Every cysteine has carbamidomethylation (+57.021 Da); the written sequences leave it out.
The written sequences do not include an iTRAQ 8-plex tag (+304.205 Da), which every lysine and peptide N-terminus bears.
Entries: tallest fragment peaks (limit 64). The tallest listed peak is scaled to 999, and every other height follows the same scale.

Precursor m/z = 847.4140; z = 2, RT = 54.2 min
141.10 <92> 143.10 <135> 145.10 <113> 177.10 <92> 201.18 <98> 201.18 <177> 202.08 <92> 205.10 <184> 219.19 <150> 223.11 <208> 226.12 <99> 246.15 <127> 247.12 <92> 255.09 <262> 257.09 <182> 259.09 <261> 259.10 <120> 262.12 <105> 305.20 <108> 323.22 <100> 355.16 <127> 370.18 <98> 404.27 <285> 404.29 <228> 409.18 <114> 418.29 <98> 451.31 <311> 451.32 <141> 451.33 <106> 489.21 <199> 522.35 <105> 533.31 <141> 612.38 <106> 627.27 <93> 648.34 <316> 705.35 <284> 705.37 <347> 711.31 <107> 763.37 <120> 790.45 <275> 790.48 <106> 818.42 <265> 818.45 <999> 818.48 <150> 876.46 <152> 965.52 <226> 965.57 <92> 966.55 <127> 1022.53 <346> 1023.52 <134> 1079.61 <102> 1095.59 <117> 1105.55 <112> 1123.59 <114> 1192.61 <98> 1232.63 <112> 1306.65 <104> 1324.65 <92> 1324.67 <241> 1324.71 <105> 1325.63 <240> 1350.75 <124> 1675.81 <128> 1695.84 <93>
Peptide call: VEDGIFGTSGGFGF
P(correct): 99%
Other contenders: -
Formula: C71[13C]7H112N17[15N]O24
Theoretical neutral mass: 1692.8302 Da
Precursor error: -9.9 ppm
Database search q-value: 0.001
Fragment ions:
202.08,internal SGG
205.10,y2-H2O+
223.11,y2+
262.12,internal GGF
370.18,y3+
404.27,b1+
409.18,y4-H2O+
648.34,b3+
705.37,b4+
711.31,y8-H2O+
818.45,b5+
965.52,b6+
1022.53,b7+
1095.59,a8+
1123.59,b8+
1192.61,b9-H2O+
1306.65,b11-H2O+
1324.67,b11+

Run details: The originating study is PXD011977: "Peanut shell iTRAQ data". Derived from Arachis hypogaea. Sample conditions: run type: fraction series; material: shell; extract: high-pH reversed-phase peptide fraction; itraq channels: mixed treatment conditions. Digestion of the proteins employed trypsin. Spectra from TripleTOF 5600.